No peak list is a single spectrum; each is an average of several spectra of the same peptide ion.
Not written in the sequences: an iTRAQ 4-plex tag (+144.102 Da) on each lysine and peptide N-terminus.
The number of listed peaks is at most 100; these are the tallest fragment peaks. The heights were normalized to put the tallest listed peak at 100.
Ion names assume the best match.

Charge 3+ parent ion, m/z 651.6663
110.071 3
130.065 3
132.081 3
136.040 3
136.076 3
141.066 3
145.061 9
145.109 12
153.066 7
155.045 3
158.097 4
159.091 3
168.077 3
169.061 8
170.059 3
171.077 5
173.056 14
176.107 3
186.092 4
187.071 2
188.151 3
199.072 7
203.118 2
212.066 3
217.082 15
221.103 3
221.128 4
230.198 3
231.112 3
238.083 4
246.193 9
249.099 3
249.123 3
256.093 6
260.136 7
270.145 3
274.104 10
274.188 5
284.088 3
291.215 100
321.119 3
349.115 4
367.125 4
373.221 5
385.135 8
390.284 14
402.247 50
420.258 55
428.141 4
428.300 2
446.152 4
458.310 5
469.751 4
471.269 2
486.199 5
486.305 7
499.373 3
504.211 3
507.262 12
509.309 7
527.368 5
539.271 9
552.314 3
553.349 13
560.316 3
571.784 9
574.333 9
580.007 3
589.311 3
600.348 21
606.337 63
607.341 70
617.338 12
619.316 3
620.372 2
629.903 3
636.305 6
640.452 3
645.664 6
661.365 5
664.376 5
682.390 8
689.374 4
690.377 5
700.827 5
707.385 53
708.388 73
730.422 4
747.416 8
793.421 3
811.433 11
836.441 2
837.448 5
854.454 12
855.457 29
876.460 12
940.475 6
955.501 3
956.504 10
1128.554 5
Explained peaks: 110.07 = immonium H | 136.08 = immonium Y | 145.11 = intact tag | 260.14 = b1+ | 274.19 = y1-NH3+ | 291.22 = y1+ | 373.22 = b2+ | 390.28 = y2+ | 458.31 = a3+ | 486.31 = b3+ | 507.26 = b7++ | 539.27 = y7++ | 553.35 = y3+ | 571.78 = b8++ | 600.35 = b4+ | 636.31 = b9++ | 645.66 = prec-H2O+++ | 664.38 = y4-H2O+ | 682.39 = y4+ | 700.83 = b10++ | 747.42 = b5+ | 793.42 = y5-H2O+ | 811.43 = y5+ | 876.46 = b6+ | 940.48 = y6+
Peptide call: DLINFEHEEEYVK
Confidence in the match: 0.99
Mods: only the fixed ones | Formula: C83[13C]6H133N19[15N]2O28 | Matched intensity: 29% | Bonds covered: 12 of 12 | Order not shown by the fragments: none

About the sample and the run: The analysed material came from Plasmodium falciparum. Precursor fragmentation: HCD.